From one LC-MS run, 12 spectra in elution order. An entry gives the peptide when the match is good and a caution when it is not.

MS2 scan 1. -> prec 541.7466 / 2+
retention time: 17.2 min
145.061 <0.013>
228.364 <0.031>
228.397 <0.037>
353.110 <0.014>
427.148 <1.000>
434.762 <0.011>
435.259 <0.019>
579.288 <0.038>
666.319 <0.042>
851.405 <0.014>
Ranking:
#1 SGSGQSPSYGR (prob. 90%)
PTMs: none
Bond coverage: 4 of 10
From protein: Hornerin (HRNR, Q86YZ3)
Protein's organism: Homo sapiens
Precursor neutral mass: 1081.479 Da
Residues whose order the peaks leave open: S1-G2, G4-Q5, P7-R11
Fragment ions: 145.061 -> b2 | 579.288 -> y5 | 666.319 -> y6 | 851.405 -> y8

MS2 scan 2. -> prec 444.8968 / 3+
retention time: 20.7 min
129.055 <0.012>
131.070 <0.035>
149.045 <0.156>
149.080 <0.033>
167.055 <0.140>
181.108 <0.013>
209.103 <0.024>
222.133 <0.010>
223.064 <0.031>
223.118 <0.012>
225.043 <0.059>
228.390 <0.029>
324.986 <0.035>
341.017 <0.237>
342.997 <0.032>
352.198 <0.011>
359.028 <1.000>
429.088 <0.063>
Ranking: unassigned
Precursor neutral mass: 1331.669 Da

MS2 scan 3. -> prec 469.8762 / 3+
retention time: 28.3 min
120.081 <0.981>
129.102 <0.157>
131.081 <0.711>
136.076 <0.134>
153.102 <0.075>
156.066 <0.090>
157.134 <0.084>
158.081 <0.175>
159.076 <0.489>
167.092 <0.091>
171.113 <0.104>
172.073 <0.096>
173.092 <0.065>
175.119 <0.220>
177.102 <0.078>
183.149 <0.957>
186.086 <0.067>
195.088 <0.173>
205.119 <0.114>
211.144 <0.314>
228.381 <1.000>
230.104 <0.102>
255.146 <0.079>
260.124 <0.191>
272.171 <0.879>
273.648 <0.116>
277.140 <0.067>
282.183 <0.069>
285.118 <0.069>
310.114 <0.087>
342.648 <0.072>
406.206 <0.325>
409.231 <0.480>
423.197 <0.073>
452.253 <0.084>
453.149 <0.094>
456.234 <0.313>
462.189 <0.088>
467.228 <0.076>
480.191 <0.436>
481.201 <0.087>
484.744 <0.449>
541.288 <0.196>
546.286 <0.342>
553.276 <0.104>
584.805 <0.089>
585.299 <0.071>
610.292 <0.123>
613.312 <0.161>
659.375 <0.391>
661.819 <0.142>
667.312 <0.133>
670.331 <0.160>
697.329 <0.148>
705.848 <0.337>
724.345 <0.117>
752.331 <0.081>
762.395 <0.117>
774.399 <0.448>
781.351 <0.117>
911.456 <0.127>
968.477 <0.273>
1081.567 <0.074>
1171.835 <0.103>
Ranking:
#1 HGGGGGGFGGGGFGSRS (prob. 99%)
PTMs: none
Bond coverage: 8 of 16
From protein: Keratin, type II cytoskeletal 2 epidermal (KRT2, P35908)
Protein's organism: Homo sapiens
Precursor neutral mass: 1406.607 Da
Residues whose order the peaks leave open: H1-G2, G14-S17
Fragment ions: 120.081 -> imm(F) | 167.092 -> a2 | 195.088 -> b2 | 277.140 -> y5++ | 342.648 -> b9++ | 406.206 -> y4 | 462.189 -> b7-H2O | 480.191 -> b7 | 553.276 -> y5 | 610.292 -> y6 | 667.312 -> y7 | 724.345 -> y8 | 781.351 -> y9

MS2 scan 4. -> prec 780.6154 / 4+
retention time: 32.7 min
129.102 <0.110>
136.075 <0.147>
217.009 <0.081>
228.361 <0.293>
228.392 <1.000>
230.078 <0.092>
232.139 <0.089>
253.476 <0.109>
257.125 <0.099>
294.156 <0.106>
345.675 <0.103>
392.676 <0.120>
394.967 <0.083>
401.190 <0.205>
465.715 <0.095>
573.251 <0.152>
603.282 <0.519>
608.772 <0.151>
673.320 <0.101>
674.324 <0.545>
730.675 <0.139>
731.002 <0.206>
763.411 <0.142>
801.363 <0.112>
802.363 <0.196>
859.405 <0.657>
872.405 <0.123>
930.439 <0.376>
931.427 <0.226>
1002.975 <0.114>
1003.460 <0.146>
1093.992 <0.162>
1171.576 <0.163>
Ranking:
#1 GVHHGANQAGSEAGKFGQGVDNAAGQAGNEAGR (prob. 90%)
PTMs: none
Bond coverage: 13 of 32
From protein: Suprabasin (SBSN, Q6UWP8)
Protein's organism: Homo sapiens
Precursor neutral mass: 3118.432 Da
Residues whose order the peaks leave open: G1-H3, H4-N7, S11-E12, G14-D21, N22-A23, G25-Q26, G28-A31, G32-R33
Fragment ions: 129.102 -> a2 | 230.078 -> internal DN | 232.139 -> y2 | 257.125 -> internal QAG | 294.156 -> b3 | 392.676 -> b8-NH3++ | 401.190 -> b8++ | 465.715 -> y10++ | 573.251 -> b12++ | 603.282 -> y6 | 608.772 -> b13++ | 673.320 -> b7 | 674.324 -> y7 | 730.675 -> b23+++ | 731.002 -> y23+++ | 801.363 -> b8 | 859.405 -> y9 | 872.405 -> b9 | 930.439 -> y10 | 1002.975 -> b21++

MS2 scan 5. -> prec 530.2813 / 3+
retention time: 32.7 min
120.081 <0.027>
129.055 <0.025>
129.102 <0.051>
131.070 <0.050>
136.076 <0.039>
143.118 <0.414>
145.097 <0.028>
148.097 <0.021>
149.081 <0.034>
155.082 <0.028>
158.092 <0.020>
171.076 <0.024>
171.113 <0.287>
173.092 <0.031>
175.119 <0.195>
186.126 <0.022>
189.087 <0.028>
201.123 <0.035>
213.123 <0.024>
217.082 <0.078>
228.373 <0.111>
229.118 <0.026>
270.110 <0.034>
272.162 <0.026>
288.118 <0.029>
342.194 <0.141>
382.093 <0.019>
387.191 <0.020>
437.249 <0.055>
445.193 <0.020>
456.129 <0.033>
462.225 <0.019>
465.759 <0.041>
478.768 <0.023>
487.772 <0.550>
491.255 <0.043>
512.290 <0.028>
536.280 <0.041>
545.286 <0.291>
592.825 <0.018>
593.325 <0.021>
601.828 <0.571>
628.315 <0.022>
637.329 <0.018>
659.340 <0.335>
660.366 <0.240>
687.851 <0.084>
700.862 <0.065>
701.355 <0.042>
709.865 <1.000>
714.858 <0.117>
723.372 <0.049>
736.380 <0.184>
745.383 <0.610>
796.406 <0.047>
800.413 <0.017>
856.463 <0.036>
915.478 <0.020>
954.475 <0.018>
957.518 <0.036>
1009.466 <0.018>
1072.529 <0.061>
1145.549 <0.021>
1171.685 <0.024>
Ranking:
#1 VATDLDTGRPSTTVR (prob. 99%)
PTMs: none
Bond coverage: 9 of 14
From protein: Desmoglein-1 (DSG1, Q02413)
Protein's organism: Homo sapiens
Precursor neutral mass: 1587.822 Da
Residues whose order the peaks leave open: G8-R9, P10-V14
Fragment ions: 143.118 -> a2 | 145.097 -> internal AT-CO | 155.082 -> internal AT-H2O | 158.092 -> y1-NH3 | 171.076 -> internal ST-H2O | 171.113 -> b2 | 173.092 -> internal AT | 175.119 -> y1 | 189.087 -> internal ST | 201.123 -> internal TV | 217.082 -> internal TD | 229.118 -> internal DL | 270.110 -> internal ATD-H2O | 272.162 -> b3 | 288.118 -> internal ATD | 387.191 -> b4 | 437.249 -> y8++ | 445.193 -> internal TDLD | 478.768 -> y9-H2O++ | 487.772 -> y9++ | 536.280 -> y10-H2O++ | 545.286 -> y10++ | 592.825 -> y11-H2O++ | 593.325 -> y11-H2O++ iso1 | 601.828 -> y11++ | 659.340 -> y12++ | 660.366 -> y6 | 700.862 -> y13-H2O++ | 701.355 -> y13-NH3++ | 709.865 -> y13++ | 736.380 -> y14-H2O++ | 745.383 -> y14++ | 856.463 -> y8-NH3 | 957.518 -> y9-NH3 | 1072.529 -> y10-NH3

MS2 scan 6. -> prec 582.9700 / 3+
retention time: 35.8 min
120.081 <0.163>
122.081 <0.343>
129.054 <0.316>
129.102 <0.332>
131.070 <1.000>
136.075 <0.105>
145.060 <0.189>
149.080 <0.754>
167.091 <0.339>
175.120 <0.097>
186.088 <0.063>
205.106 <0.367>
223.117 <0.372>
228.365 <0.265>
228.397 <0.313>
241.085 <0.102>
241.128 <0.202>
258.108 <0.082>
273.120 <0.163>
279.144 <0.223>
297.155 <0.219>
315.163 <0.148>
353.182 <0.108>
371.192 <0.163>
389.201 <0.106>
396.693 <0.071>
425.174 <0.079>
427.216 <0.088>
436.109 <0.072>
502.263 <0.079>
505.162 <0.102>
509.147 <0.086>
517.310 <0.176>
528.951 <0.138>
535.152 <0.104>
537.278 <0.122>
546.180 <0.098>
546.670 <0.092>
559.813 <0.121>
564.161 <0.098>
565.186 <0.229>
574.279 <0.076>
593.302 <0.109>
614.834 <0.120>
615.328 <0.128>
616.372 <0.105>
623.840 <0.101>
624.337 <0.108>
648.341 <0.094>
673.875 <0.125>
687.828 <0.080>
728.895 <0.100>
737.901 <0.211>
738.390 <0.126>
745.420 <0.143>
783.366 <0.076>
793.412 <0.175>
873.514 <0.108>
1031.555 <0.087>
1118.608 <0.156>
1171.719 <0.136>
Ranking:
#1 SGQEVQSSAKEVTQLR (prob. 99%)
PTMs: none
Bond coverage: 9 of 15
From protein: Keratin, type I cytoskeletal 9 (KRT9, P35527)
Protein's organism: Homo sapiens
Precursor neutral mass: 1745.888 Da
Residues whose order the peaks leave open: S1-G2, E4-V5, S7-A9, T13-L15
Fragment ions: 145.060 -> b2 | 175.120 -> y1 | 273.120 -> b3 | 517.310 -> y4 | 559.813 -> y10++ | 614.834 -> y11-H2O++ | 615.328 -> y11-NH3++ | 616.372 -> y5 | 623.840 -> y11++ | 624.337 -> y11++ iso1 | 728.895 -> y13-H2O++ | 737.901 -> y13++ | 745.420 -> y6 | 793.412 -> y14-NH3++ | 873.514 -> y7 | 1118.608 -> y10

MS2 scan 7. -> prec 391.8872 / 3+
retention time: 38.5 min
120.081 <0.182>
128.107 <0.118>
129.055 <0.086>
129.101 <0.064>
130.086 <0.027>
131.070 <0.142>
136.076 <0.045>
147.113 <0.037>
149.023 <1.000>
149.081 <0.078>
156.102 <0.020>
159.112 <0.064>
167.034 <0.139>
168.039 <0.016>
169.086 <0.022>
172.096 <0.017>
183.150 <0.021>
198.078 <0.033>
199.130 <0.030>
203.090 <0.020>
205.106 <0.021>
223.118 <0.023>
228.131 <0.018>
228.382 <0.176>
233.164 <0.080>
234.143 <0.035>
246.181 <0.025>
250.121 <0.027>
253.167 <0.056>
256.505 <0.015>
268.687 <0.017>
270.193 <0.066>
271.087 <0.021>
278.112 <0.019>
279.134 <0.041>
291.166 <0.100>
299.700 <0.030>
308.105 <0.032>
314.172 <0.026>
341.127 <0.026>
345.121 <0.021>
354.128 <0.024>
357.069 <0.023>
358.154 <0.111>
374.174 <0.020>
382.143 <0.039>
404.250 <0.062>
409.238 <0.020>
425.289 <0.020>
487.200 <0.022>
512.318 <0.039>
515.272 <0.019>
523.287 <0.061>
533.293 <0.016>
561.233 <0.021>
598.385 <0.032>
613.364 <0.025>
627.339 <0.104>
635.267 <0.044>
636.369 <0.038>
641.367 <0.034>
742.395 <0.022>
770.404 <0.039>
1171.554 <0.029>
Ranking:
#1 LRIEEELGSK (prob. 90%)
PTMs: none
Bond coverage: 7 of 9
Precursor neutral mass: 1172.640 Da
Residues whose order the peaks leave open: L1-R2, I3-E4
Fragment ions: 129.101 -> y1-H2O | 130.086 -> y1-NH3 | 147.113 -> y1 | 234.143 -> y2 | 253.167 -> b2-NH3 | 270.193 -> b2 | 291.166 -> y3 | 404.250 -> y4 | 512.318 -> b4 | 533.293 -> y5 | 613.364 -> a5 | 641.367 -> b5 | 770.404 -> b6

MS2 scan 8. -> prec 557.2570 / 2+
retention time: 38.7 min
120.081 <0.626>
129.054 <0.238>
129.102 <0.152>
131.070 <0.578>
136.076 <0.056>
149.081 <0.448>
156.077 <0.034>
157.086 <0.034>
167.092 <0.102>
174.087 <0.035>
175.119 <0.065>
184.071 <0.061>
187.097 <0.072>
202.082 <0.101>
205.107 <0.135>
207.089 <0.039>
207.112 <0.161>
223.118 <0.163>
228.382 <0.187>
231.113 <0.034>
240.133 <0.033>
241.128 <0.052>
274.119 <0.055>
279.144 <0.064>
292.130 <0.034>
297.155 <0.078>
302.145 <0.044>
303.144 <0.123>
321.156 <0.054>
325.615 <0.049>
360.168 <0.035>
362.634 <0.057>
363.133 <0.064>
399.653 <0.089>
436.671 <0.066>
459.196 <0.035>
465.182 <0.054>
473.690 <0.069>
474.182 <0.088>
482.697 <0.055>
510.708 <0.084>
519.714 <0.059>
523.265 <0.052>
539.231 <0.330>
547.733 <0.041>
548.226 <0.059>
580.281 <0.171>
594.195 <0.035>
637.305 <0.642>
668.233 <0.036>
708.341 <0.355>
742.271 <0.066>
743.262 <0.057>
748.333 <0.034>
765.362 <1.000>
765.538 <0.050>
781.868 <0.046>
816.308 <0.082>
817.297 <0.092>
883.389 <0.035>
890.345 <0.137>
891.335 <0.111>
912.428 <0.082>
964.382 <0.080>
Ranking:
#1 GGSFGAGGGFGSR (prob. 99%)
PTMs: none
Bond coverage: 7 of 12
From protein: Keratin, type II cytoskeletal 1 (KRT1, P04264)
Protein's organism: Homo sapiens
Precursor neutral mass: 1112.499 Da
Residues whose order the peaks leave open: G1-S3, G9-S12
Fragment ions: 120.081 -> imm(F) | 174.087 -> a3 | 175.119 -> y1 | 184.071 -> b3-H2O | 202.082 -> b3 | 274.119 -> internal GSF-H2O | 292.130 -> internal GSF | 302.145 -> y3-NH3 | 459.196 -> b6-H2O | 523.265 -> y5 | 580.281 -> y6 | 637.305 -> y7 | 708.341 -> y8 | 748.333 -> y9-NH3 | 765.362 -> y9 | 912.428 -> y10

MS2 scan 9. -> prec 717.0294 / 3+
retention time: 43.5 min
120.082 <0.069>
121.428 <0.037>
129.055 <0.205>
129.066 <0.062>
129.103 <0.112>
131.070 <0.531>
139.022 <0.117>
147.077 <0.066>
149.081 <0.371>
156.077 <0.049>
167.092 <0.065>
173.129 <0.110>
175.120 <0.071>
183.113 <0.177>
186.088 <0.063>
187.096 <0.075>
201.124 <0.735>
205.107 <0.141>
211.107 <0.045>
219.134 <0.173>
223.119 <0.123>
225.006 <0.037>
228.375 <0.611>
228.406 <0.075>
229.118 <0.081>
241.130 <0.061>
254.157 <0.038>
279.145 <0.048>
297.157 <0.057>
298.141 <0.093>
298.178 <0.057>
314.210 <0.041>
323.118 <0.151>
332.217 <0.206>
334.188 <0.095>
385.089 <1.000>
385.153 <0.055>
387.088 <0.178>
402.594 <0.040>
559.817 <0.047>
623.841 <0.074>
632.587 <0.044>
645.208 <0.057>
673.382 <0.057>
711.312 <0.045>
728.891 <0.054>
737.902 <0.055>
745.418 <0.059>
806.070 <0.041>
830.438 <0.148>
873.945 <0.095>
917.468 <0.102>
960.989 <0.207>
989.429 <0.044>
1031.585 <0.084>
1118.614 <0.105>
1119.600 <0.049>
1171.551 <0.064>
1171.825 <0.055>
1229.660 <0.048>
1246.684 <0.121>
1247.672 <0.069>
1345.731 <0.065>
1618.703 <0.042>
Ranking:
#1 EVSSSGQEVQSSAKEVTQLR (prob. 99%)
PTMs: none
Bond coverage: 11 of 19
From protein: Keratin, type I cytoskeletal 9 (KRT9, P35527)
Protein's organism: Homo sapiens
Precursor neutral mass: 2148.066 Da
Residues whose order the peaks leave open: E1-V2, G6-Q7, S12-K14, E15-L19
Fragment ions: 175.120 -> y1 | 201.124 -> a2 | 211.107 -> b2-H2O | 229.118 -> b2 | 298.141 -> b3-H2O | 559.817 -> y10++ | 623.841 -> y11++ | 673.382 -> y12++ | 728.891 -> y13-H2O++ | 737.902 -> y13++ | 745.418 -> y6 | 830.438 -> y15++ | 873.945 -> y16++ | 917.468 -> y17++ | 960.989 -> y18++ | 1031.585 -> y9 | 1118.614 -> y10 | 1229.660 -> y11-NH3 | 1246.684 -> y11 | 1345.731 -> y12

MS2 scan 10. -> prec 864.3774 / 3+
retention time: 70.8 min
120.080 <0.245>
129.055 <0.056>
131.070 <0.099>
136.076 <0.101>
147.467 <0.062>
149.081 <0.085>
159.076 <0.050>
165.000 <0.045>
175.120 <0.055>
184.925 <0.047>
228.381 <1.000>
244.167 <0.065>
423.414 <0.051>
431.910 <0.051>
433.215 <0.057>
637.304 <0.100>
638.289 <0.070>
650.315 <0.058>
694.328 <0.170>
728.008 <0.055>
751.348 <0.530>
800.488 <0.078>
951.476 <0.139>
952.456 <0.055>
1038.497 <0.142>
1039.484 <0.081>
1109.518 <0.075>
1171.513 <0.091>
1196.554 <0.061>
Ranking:
#1 GGSFGYSYGGGSGGGFSASSLGGGFGGGSR (prob. 90%)
PTMs: none
Bond coverage: 7 of 29
From protein: Keratin, type I cytoskeletal 9 (KRT9, P35527)
Protein's organism: Homo sapiens
Precursor neutral mass: 2590.110 Da
Residues whose order the peaks leave open: G1-F16, S17-A18, S19-L21, G24-F25, G26-S29
Fragment ions: 120.080 -> imm(F) | 136.076 -> imm(Y) | 159.076 -> internal SA | 175.120 -> y1 | 433.215 -> y5 | 637.304 -> y7 | 694.328 -> y8 | 751.348 -> y9 | 1038.497 -> y12 | 1196.554 -> y14

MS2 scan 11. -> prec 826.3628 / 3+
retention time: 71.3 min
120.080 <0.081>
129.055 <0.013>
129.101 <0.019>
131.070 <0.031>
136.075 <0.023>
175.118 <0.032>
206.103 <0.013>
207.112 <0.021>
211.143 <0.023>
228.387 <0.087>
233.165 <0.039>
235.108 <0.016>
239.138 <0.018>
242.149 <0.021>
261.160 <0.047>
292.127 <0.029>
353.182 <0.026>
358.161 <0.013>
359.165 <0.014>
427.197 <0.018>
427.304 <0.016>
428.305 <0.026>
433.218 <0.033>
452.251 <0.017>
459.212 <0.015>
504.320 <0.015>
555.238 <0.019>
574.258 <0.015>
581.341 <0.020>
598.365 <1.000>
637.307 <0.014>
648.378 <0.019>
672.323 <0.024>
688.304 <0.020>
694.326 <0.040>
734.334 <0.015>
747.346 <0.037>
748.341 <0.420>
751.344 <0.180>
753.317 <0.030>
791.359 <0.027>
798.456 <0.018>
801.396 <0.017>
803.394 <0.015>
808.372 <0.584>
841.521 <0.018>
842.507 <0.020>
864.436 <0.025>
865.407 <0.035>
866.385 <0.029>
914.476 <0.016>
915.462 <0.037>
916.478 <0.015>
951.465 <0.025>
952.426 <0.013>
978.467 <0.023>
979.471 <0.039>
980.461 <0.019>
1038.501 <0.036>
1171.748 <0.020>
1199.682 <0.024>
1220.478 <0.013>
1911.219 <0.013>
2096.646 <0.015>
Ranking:
#1 SFGYSYGGGSGGGFSASSLGGGFGGGSR (prob. 90%)
PTMs: none
Bond coverage: 11 of 27
From protein: Keratin, type I cytoskeletal 9 (KRT9, P35527)
Protein's organism: Homo sapiens
Precursor neutral mass: 2476.067 Da
Residues whose order the peaks leave open: S1-F2, Y4-G13, F14-A16, G22-F23, G24-S27
Fragment ions: 120.080 -> imm(F) | 136.075 -> imm(Y) | 175.118 -> y1 | 207.112 -> a2 | 235.108 -> b2 | 292.127 -> b3 | 359.165 -> y4-NH3 | 433.218 -> y5 | 637.307 -> y7 | 672.323 -> y15++ | 694.326 -> y8 | 734.334 -> y9-NH3 | 751.344 -> y9 | 864.436 -> y10 | 951.465 -> y11 | 1038.501 -> y12

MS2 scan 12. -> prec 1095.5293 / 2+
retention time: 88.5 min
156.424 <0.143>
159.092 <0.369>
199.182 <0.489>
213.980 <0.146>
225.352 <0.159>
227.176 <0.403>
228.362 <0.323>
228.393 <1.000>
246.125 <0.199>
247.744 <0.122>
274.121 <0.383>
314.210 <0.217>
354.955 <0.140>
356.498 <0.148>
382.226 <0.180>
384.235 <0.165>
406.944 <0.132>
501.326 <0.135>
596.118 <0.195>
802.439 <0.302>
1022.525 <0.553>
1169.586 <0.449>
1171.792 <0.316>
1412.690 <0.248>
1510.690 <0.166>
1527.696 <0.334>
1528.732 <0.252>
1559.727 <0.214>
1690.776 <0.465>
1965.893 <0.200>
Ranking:
#1 LISWYDNEFGYSNRVVDL (prob. 90%)
PTMs: none
Bond coverage: 8 of 17
From protein: Glyceraldehyde-3-phosphate dehydrogenase (GAPDH, P04406)
Protein's organism: Homo sapiens
Precursor neutral mass: 2189.044 Da
Residues whose order the peaks leave open: N7-E8, G10-Y11, S12-L18
Fragment ions: 159.092 -> imm(W) | 199.182 -> a2 | 227.176 -> b2 | 246.125 -> internal SW-CO | 274.121 -> internal SW | 314.210 -> b3 | 802.439 -> y7 | 1022.525 -> y9 | 1169.586 -> y10 | 1412.690 -> y12 | 1510.690 -> y13-NH3 | 1527.696 -> y13 | 1690.776 -> y14

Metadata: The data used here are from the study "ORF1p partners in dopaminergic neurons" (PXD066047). Species in the dataset: Homo sapiens and Mus musculus. Conditions of this sample: material: differentiated dopaminergic neurons. Protease: trypsin. Precursors were fragmented using HCD; instrument: Orbitrap Exploris 480.